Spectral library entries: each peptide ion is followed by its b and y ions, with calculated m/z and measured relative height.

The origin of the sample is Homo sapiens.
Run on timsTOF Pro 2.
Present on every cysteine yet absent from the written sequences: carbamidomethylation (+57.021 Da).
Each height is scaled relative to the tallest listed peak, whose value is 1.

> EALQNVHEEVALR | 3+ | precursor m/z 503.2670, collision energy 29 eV
(427.230, 1.00) (y7^2)
(533.786, 0.92) (y9^2)
(654.357, 0.85) (y11^2)
(458.309, 0.76) (y4)
(597.815, 0.70) (y10^2)
(556.273, 0.65) (b5)
(716.394, 0.54) (y6)
(461.225, 0.48) (b8^2)
(525.746, 0.44) (b9^2)
(689.875, 0.42) (y12^2)
(587.351, 0.40) (y5)
(1066.564, 0.39) (y9)
(575.280, 0.35) (b10^2)
(359.240, 0.33) (y3)
(853.453, 0.33) (y7)
(792.400, 0.27) (b7)
(476.764, 0.21) (y8^2)
(952.521, 0.15) (y8)
(667.341, 0.08) (b12^2)
(1194.623, 0.07) (y10)

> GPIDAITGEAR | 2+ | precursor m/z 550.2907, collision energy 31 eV
(533.268, 1.00) (y5)
(832.416, 0.90) (y8)
(646.352, 0.68) (y6)
(717.389, 0.59) (y7)
(945.500, 0.51) (y9)
(383.193, 0.47) (b4)
(268.166, 0.40) (b3)
(246.156, 0.27) (y2)
(454.230, 0.25) (b5)
(432.220, 0.24) (y4)
(668.361, 0.11) (b7)
(1042.553, 0.11) (y10)
(567.314, 0.11) (b6)

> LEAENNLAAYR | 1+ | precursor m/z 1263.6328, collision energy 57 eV
(671.299, 1.00) (b6)
(855.421, 0.94) (b8)
(707.383, 0.84) (y6)
(593.341, 0.72) (y5)
(926.458, 0.57) (b9)
(1021.506, 0.53) (y9)
(557.257, 0.46) (b5)
(1089.521, 0.27) (b10)
(784.384, 0.26) (b7)
(821.426, 0.11) (y7)

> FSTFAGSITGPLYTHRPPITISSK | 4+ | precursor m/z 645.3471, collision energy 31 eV
(941.033, 1.00) (y17^2)
(618.857, 0.76) (y11^2)
(884.491, 0.72) (y16^2)
(805.457, 0.59) (y14^2)
(833.967, 0.59) (y15^2)
(336.155, 0.56) (b3)
(648.393, 0.56) (y6)
(698.314, 0.55) (b7)
(434.261, 0.52) (y4)
(700.388, 0.29) (y12^2)
(1129.602, 0.24) (b21^2)